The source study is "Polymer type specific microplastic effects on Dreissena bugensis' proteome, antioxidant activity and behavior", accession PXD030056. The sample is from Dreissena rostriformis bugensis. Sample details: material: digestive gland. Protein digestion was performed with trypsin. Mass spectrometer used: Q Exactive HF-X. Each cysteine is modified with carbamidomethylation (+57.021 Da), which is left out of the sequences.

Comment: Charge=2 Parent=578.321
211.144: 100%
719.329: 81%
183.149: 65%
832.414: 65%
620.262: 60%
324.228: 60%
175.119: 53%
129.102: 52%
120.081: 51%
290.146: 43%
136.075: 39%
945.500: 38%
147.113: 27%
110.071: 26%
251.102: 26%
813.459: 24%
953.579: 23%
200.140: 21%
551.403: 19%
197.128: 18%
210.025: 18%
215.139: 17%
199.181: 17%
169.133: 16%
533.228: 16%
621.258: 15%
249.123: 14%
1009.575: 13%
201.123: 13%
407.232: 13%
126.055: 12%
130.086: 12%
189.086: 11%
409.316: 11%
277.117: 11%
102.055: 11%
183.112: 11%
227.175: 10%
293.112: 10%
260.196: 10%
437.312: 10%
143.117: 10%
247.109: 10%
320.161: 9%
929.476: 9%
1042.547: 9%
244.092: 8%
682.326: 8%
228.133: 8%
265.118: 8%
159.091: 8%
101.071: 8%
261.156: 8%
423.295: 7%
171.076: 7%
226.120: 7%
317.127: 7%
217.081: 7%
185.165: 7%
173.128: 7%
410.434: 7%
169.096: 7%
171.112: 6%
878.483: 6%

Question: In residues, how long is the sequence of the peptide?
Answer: Peptide length = 11 residues.

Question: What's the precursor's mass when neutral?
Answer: Computed: 1154.627 Da. Method: (m/z − 1.00728) × 2.

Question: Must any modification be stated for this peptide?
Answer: The answer is no.

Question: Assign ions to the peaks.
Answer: 175.12 -> y1 +R | 290.15 -> y2 +D | 533.23 -> y5 +GAD | 620.26 -> y6 +S | 719.33 -> y7 +V | 832.41 -> y8 +I | 945.50 -> y9 +L | 1042.55 -> y10 +P | 211.14 -> b2 +LP | 324.23 -> b3 +L | 437.31 -> b4 +I | 183.15 -> a2 | 409.32 -> a4 | 199.18 -> internal LI-CO | 227.18 -> internal LI | 244.09 -> internal GAD | 423.30 -> internal PLIV

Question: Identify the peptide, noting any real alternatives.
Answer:
  LPLIVSGADDR, confident, 99%

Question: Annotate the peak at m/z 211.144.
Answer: Assignment for m/z 211.144: b2, i.e. the first 2 residues (LP), charge 1+.

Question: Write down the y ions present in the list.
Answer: y1, y2, y5, y6, y7, y8, y9 and y10.

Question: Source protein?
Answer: Coatomer subunit alpha (DPMN_160863, A0A9D4ENX9, Dreissena polymorpha), residues 281 to 291.

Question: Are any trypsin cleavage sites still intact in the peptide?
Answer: Count: 0.